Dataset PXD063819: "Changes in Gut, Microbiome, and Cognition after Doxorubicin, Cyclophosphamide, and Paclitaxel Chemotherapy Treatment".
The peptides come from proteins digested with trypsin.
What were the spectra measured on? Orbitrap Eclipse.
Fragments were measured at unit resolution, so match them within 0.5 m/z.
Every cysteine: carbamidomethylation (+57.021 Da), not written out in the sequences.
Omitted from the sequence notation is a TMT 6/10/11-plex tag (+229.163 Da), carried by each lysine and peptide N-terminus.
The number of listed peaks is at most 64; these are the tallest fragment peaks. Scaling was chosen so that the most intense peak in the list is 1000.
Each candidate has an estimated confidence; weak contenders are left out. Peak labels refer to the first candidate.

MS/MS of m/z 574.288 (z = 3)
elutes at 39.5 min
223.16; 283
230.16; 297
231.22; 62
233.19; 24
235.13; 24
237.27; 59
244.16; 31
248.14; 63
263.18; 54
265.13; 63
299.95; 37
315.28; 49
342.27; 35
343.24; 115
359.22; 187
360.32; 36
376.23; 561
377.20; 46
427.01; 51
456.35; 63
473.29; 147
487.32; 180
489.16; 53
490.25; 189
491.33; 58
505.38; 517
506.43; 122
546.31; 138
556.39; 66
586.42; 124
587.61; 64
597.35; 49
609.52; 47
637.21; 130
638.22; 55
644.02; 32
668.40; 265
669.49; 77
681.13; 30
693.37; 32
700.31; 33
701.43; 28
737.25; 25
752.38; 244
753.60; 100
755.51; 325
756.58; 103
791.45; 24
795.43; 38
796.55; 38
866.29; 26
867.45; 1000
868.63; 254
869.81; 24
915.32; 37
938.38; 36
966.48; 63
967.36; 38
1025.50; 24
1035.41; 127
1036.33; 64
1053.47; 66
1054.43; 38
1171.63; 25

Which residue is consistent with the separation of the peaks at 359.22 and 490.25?
A gap of 131.03 fits methionine (M), residue mass 131.04.

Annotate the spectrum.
{"y1": 376.23, "y2": 505.38, "y3": 668.40, "y4": 755.51, "b1": 359.22, "b2": 490.25, "b3": 637.21, "b4": 752.38, "b5": 867.45, "b6": 966.48, "b7": 1053.47, "y2-H2O": 487.32, "b7-H2O": 1035.41, "b1 13C": 360.32, "y1 13C": 377.20, "b2 13C": 491.33, "y2 13C": 506.43, "b3 13C": 638.22, "y3 13C": 669.49, "y4 13C": 756.58, "b5 13C": 868.63, "b6 13C": 967.36, "b7-H2O 13C": 1036.33, "b7 13C": 1054.43}

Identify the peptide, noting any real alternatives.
{"EMFDDVSYEK": 0.99}

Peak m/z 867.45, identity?
m/z 867.45 corresponds to b5, i.e. the first 5 residues (EMFDD), charge 1+.

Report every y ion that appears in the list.
y1, y2, y3 and y4.

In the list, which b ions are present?
b1, b2, b3, b4, b5, b6 and b7.